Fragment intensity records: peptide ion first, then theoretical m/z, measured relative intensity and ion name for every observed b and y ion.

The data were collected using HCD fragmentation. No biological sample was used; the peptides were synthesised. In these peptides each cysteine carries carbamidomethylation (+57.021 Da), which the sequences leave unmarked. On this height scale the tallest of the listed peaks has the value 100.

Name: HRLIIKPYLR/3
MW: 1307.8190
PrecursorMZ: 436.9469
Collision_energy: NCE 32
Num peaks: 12
175.119 88 y(1)+
260.671 10 b(4)++
274.663 18 y(4)++
288.203 13 y(2)+
294.167 9 b(2)+
407.251 8 b(3)+
451.266 16 y(3)+
520.335 27 b(4)+
548.319 100 y(4)+
633.419 25 b(5)+
676.414 13 y(5)+
761.514 11 b(6)+

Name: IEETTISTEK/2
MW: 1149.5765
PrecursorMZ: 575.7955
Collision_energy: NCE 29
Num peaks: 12
147.113 31 y(1)+
243.134 91 b(2)+
372.177 10 b(3)+
377.203 9 y(3)+
464.235 27 y(4)+
519.253 51 y(9)++
577.319 17 y(5)+
678.367 25 y(6)+
779.415 32 y(7)+
875.436 12 b(8)+
908.457 100 y(8)+
1037.500 45 y(9)+

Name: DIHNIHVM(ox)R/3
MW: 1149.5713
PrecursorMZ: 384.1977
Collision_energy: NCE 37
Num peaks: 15
175.119 100 y(1)+
211.115 2 y(3)++
229.118 5 b(2)+
279.644 22 y(4)++
322.154 19 y(2)+
336.187 6 y(5)++
365.685 6 b(6)++
366.177 50 b(3)+
421.223 49 y(3)+
461.737 10 y(7)++
480.220 51 b(4)+
558.282 27 y(4)+
593.304 12 b(5)+
671.366 8 y(5)+
785.409 11 y(6)+

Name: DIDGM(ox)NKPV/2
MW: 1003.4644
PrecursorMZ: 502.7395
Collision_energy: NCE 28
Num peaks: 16
118.086 2 y(1)+
215.139 42 y(2)+
229.118 41 b(2)+
343.234 6 y(3)+
344.145 7 b(3)+
388.684 4 y(7)++
395.674 1 b(7)++
401.167 3 b(4)+
445.226 2 y(8)++
457.277 6 y(4)+
548.202 4 b(5)+
604.312 5 y(5)+
661.334 27 y(6)+
662.245 2 b(6)+
776.361 100 y(7)+
790.340 3 b(7)+

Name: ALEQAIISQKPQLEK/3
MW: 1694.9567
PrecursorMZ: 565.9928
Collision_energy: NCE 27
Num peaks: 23
147.113 5 y(1)+
185.128 42 b(2)+
276.155 2 y(2)+
314.171 6 b(3)+
371.727 1 y(6)++
389.239 1 y(3)+
442.230 9 b(4)+
479.272 17 y(8)++
513.267 4 b(5)+
535.814 29 y(9)++
592.356 17 y(10)++
614.351 12 y(5)+
626.351 1 b(6)+
627.874 33 y(11)++
691.904 37 y(12)++
742.446 4 y(6)+
756.425 100 y(13)++
812.967 5 y(14)++
870.504 2 y(7)+
957.536 10 y(8)+
1070.620 7 y(9)+
1183.704 1 y(10)+
1254.742 2 y(11)+

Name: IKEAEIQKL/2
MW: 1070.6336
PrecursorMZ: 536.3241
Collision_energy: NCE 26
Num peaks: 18
132.102 3 y(1)+
242.186 28 b(2)+
260.197 17 y(2)+
371.229 12 b(3)+
388.255 7 y(3)+
406.729 1 b(7)++
442.266 2 b(4)+
470.777 9 b(8)++
479.782 69 y(8)++
501.340 7 y(4)+
571.309 9 b(5)+
630.382 9 y(5)+
684.393 11 b(6)+
701.419 25 y(6)+
812.451 34 b(7)+
830.462 100 y(7)+
940.546 4 b(8)+
958.557 11 y(8)+

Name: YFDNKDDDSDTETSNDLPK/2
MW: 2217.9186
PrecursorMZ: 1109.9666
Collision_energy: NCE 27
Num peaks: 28
147.113 3 y(1)+
244.166 100 y(2)+
357.250 42 y(3)+
472.277 6 y(4)+
540.209 7 b(4)+
586.320 12 y(5)+
668.304 6 b(5)+
673.352 13 y(6)+
774.399 17 y(7)+
783.331 14 b(6)+
840.366 10 y(15)++
897.387 54 y(16)++
898.358 16 b(7)+
954.901 29 y(17)++
1004.490 19 y(9)+
1013.385 26 b(8)+
1028.435 9 y(18)++
1100.417 12 b(9)+
1119.516 10 y(10)+
1206.548 37 y(11)+
1215.444 19 b(10)+
1321.575 21 y(12)+
1436.602 18 y(13)+
1445.534 13 b(12)+
1546.582 9 b(13)+
1551.629 37 y(14)+
1862.683 19 b(16)+
1975.768 29 b(17)+

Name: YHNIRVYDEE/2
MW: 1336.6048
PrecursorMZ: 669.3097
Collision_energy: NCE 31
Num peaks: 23
148.060 10 y(1)+
277.103 2 y(2)+
301.130 82 b(2)+
342.682 4 b(5)++
392.130 2 y(3)+
392.217 6 b(6)++
415.172 12 b(3)+
473.748 3 b(7)++
528.257 2 b(4)+
531.262 16 b(8)++
555.193 2 y(4)+
587.778 62 y(9)++
595.783 13 b(9)++
654.262 1 y(5)+
684.358 6 b(5)+
783.426 6 b(6)+
810.363 13 y(6)+
923.447 20 y(7)+
946.489 5 b(7)+
1037.490 100 y(8)+
1061.516 12 b(8)+
1174.549 4 y(9)+
1190.559 5 b(9)+

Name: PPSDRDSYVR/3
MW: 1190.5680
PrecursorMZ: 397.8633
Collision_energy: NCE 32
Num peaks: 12
175.119 12 y(1)+
195.113 1 b(2)+
274.187 2 y(2)+
378.170 1 b(7)++
397.172 2 b(4)+
398.209 11 y(6)++
437.251 1 y(3)+
455.723 2 y(7)++
499.239 16 y(8)++
524.283 7 y(4)+
547.765 100 y(9)++
639.310 3 y(5)+

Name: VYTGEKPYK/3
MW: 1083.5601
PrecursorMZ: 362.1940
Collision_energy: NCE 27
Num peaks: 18
147.113 23 y(1)+
204.118 3 y(3)++
263.139 10 b(2)+
268.166 1 y(4)++
310.176 11 y(2)+
332.687 1 y(5)++
361.198 28 y(6)++
364.187 1 b(3)+
407.229 64 y(3)+
411.721 100 y(7)++
421.208 1 b(4)+
469.735 1 b(8)++
493.253 43 y(8)++
535.324 17 y(4)+
664.366 7 y(5)+
678.346 1 b(6)+
721.388 55 y(6)+
822.436 26 y(7)+

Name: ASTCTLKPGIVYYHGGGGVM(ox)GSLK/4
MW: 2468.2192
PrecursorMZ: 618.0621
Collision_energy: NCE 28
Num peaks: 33
147.113 6 y(1)+
159.076 28 b(2)+
260.197 2 y(2)+
404.250 5 y(4)+
420.155 2 b(4)+
480.903 4 y(14)+++
508.253 16 y(11)++
550.277 2 b(15)+++
551.286 34 y(5)+
569.956 40 y(17)+++
589.785 9 y(12)++
607.298 4 b(18)+++
612.654 26 y(18)+++
634.286 3 b(6)+
650.349 6 y(19)+++
650.354 6 y(6)+
671.316 23 y(13)++
684.031 63 y(20)+++
707.376 5 y(7)+
720.851 25 y(14)++
737.375 98 y(21)+++
764.397 4 y(8)+
771.057 100 y(22)+++
775.045 19 b(23)+++
777.393 4 y(15)++
800.068 45 y(23)+++
805.903 9 y(16)++
821.419 8 y(9)+
853.422 3 b(16)++
854.430 67 y(17)++
878.440 27 y(10)+
918.477 7 y(18)++
1015.499 6 y(11)+

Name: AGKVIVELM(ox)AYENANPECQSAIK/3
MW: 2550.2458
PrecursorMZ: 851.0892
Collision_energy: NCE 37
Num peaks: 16
147.113 28 y(1)+
257.161 14 b(3)+
356.229 32 b(4)+
418.266 13 y(4)+
466.729 14 y(8)++
469.313 29 b(5)+
568.382 23 b(6)+
697.424 12 b(7)+
706.355 30 y(6)+
810.508 10 b(8)+
835.398 15 y(7)+
932.451 100 y(8)+
1028.581 17 b(10)+
1046.494 22 y(9)+
1117.531 11 y(10)+
1360.616 10 y(12)+

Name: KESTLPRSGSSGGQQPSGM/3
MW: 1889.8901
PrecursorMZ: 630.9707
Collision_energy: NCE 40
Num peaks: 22
150.058 58 y(1)+
173.092 11 b(3)++
207.080 37 y(2)+
258.145 21 b(2)+
294.112 34 y(3)+
345.177 6 b(3)+
391.165 100 y(4)+
446.225 4 b(4)+
478.762 2 b(9)++
519.223 3 y(5)+
522.278 3 b(10)++
559.309 9 b(5)+
565.794 10 b(11)++
594.304 22 b(12)++
622.815 30 b(13)++
686.844 36 b(14)++
750.874 13 b(15)++
799.400 4 b(16)++
956.516 3 b(9)+
1043.548 3 b(10)+
1244.623 21 b(13)+
1372.682 5 b(14)+

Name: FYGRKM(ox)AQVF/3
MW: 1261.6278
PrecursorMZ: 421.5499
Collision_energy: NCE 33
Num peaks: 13
166.086 100 y(1)+
265.155 7 y(2)+
311.139 8 b(2)+
400.200 2 b(6)++
435.718 5 b(7)++
476.755 8 y(8)++
499.747 9 b(8)++
524.262 4 b(4)+
558.287 8 y(9)++
652.357 6 b(5)+
799.392 3 b(6)+
870.429 4 b(7)+
998.488 3 b(8)+